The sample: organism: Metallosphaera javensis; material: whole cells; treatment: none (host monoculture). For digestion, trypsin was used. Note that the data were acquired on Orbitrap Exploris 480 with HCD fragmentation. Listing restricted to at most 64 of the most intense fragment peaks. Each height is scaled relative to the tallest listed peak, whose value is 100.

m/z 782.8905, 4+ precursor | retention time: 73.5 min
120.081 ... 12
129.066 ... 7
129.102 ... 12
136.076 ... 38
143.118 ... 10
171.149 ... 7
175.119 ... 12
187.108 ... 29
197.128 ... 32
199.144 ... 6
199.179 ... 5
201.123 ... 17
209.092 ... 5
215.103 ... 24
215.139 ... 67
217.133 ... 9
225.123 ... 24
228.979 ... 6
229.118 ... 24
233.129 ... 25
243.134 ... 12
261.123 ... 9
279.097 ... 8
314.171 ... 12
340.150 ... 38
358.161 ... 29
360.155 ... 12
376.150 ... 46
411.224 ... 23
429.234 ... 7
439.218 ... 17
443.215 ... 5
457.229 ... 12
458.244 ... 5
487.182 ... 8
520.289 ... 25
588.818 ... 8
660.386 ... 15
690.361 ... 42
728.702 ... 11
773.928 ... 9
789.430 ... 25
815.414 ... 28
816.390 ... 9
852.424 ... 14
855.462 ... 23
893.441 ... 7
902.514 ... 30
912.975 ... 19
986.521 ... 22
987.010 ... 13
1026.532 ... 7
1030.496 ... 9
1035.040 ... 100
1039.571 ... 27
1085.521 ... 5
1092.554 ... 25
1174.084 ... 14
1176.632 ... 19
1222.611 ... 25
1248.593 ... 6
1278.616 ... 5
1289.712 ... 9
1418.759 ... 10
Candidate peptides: no reliable match
Precursor neutral mass: 3127.533 Da